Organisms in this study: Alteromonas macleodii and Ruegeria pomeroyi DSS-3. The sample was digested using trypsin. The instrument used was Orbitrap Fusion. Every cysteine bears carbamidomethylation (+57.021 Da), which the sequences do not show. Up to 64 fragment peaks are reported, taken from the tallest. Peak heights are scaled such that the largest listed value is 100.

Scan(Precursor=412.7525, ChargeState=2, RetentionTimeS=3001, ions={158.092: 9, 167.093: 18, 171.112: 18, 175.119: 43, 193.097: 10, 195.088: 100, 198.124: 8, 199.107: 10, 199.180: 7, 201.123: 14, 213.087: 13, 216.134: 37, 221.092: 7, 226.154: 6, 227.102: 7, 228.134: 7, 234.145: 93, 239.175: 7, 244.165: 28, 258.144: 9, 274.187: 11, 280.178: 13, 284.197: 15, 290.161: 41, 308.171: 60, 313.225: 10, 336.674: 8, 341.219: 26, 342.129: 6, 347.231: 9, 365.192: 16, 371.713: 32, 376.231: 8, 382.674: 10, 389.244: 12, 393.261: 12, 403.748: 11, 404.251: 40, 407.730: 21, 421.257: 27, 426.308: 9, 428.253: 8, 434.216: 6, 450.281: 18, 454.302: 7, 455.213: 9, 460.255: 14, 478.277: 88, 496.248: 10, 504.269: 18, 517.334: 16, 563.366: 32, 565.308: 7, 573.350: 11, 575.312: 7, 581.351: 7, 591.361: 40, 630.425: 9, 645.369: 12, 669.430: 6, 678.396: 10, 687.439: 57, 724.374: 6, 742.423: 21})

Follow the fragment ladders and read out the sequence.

Precursor record: m/z 412.7525 | charge 2+ | neutral mass 823.490 Da.

Series: y; read from: C-terminus; start: water plus a proton (19.018):
y2 234.145: +215.127 = a mass that would fit K + S
y3 347.231: +113.086 = L/I
y4 404.251: +57.020 = G
y5 517.334: +113.083 = L/I
y7 687.439: +170.105 = a mass that would fit A + V, or G + L/I
Last y ion to MH+: 137.06 = H

b series, reading in from the N-terminus, initial value a proton (1.007):
b2 195.088: +194.081 = a mass that would fit G + H
b3 308.171: +113.083 = L/I
b4 421.257: +113.086 = L/I
b5 478.277: +57.020 = G
b6 591.361: +113.084 = L/I
b7 678.396: +87.035 = S
From the final b ion to the whole peptide (MH+ minus water): 128.09 = K

Given the precursor mass, the b ion at 195.088 and the y ion at 687.439 break bonds that are 57.02 apart: G

Calculated mass 823.492 Da; matched peptide HGLIGLSK. The ladders do not distinguish L from I.

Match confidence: 99%
Ion assignments: 167.093 a2, 171.112 int. GL, 195.088 b2, 201.123 int. LS, 216.134 y2-H2O, 234.145 y2, 258.144 int. GLS, 280.178 a3, 284.197 int. GLI, 290.161 b3-H2O, 308.171 b3, 341.219 int. GLIG, 347.231 y3, 393.261 a4, 403.748 p-H2O++, 404.251 y4, 421.257 b4, 450.281 a5, 478.277 b5, 517.334 y5, 563.366 a6, 573.350 b6-H2O, 591.361 b6, 669.430 y7-H2O, 678.396 b7, 687.439 y7